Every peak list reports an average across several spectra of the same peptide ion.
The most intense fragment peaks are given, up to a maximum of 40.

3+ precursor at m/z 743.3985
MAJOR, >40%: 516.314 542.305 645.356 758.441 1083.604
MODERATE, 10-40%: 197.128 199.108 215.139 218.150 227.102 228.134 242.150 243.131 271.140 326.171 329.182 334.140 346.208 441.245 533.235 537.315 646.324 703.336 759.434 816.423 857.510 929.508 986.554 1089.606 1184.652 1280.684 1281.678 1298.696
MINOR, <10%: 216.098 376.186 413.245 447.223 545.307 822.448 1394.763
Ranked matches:
1. AVAGAAFDIIN(+0.98)TPEVLEGIQAK (99%)
PTMs: deamidation on N11
Elemental formula: C100H162N24O33
Source protein: Acetylornithine/succinyldiaminopimelate aminotransferase (argD, P18335)
Protein positions: 293-314
Labelled peaks:
199.108: int. TP
215.139: int. LE-CO
218.150: y2
227.102: int. PE
228.134: int. VAG
242.150: b3
243.131: int. LE
271.140: int. AGAA
326.171: int. PEV
329.182: y3-NH3
334.140: int. AFD
346.208: y3
376.186: int. FDI
413.245: a6
441.245: b6
447.223: int. AFDI
516.314: y5
542.305: y10^2+
645.356: y6
703.336: b8
758.441: y7
759.434: y7 isotope
816.423: b9
857.510: y8
929.508: b10
986.554: y9
1083.604: y10
1184.652: y11
1281.678: y12-H2O
1394.763: y13-H2O

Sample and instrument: Source organism: Escherichia coli. Precursors were fragmented using HCD.